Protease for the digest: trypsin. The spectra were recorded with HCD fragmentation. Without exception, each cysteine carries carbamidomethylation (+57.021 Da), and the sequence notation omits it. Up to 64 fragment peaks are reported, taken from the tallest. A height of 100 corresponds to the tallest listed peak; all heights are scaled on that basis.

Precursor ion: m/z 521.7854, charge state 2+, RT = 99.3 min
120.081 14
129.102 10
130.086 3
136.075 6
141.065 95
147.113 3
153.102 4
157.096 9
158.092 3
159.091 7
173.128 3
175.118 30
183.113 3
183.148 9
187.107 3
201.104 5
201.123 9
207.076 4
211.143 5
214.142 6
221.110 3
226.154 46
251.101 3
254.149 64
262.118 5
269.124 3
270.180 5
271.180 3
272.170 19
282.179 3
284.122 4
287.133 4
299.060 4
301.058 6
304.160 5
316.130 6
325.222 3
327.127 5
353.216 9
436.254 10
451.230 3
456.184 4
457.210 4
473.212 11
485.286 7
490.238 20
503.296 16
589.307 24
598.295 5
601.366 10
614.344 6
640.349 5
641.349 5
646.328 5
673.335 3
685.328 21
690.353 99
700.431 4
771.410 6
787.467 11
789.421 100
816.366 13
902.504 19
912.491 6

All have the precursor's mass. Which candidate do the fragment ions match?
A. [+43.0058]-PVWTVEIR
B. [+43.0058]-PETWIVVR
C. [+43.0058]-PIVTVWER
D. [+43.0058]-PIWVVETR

Chosen: C ([+43.0058]-PIVTVWER). Per candidate, the matched b and y ions number 3 for A, 3 for B, 10 for C and 5 for D.

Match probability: 0.99
Fragment assignments: {"789.421": "y(6)", "690.353": "y(5)", "141.065": "b(1)", "254.149": "b(2)", "226.154": "a(2)", "175.118": "y(1)", "589.307": "y(4)", "490.238": "y(3)", "902.504": "y(7)", "473.212": "y(3)-NH3", "436.254": "b(4)-H2O", "353.216": "b(3)", "201.123": "internal VT", "159.091": "immonium W", "316.130": "internal WE", "771.410": "y(6)-H2O", "304.160": "y(2)", "287.133": "y(2)-NH3", "173.128": "internal VT-CO", "158.092": "y(1)-NH3", "183.113": "internal VT-H2O", "325.222": "a(3)"}